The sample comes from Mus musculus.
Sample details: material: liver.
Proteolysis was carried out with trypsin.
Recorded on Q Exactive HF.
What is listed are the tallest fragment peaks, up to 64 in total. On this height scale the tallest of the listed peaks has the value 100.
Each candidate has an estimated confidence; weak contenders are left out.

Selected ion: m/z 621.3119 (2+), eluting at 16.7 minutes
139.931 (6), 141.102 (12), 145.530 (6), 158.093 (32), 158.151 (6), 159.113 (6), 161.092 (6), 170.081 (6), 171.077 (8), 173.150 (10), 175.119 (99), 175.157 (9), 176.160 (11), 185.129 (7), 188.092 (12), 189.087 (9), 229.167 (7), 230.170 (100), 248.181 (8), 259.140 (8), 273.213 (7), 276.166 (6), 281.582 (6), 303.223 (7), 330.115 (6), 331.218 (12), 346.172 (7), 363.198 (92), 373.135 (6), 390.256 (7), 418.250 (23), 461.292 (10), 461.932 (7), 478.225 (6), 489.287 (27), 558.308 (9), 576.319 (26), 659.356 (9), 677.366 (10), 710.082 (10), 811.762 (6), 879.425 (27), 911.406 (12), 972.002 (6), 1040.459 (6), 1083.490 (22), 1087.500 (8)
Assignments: 230.17 cleaved tag, 175.12 y_1, 363.20 y_3, 158.09 y_1-NH3, 489.29 b_3, 879.43 b_7, 576.32 b_4, 418.25 b_2, 911.41 y_9, 331.22 b_1, 461.29 a_3, 677.37 b_5, 189.09 ST internal, 558.31 b_4-H2O, 659.36 b_5-H2O, 259.14 y_2-NH3, 171.08 ST-H2O internal, 346.17 y_3-NH3, 303.22 a_1, 390.26 a_2, 478.23 y_4, 161.09 ST-CO internal, 276.17 y_2
First choice: (+229.16)-TSASTSDSTR, 0.99
Modifications: a TMT 6/10/11-plex tag on the N-terminus
Calculated mass: 1240.6098 Da
Bonds covered: 9 of 9
Species: Mus musculus
Measured neutral mass: 1240.609 Da
Stretches of unproven order: none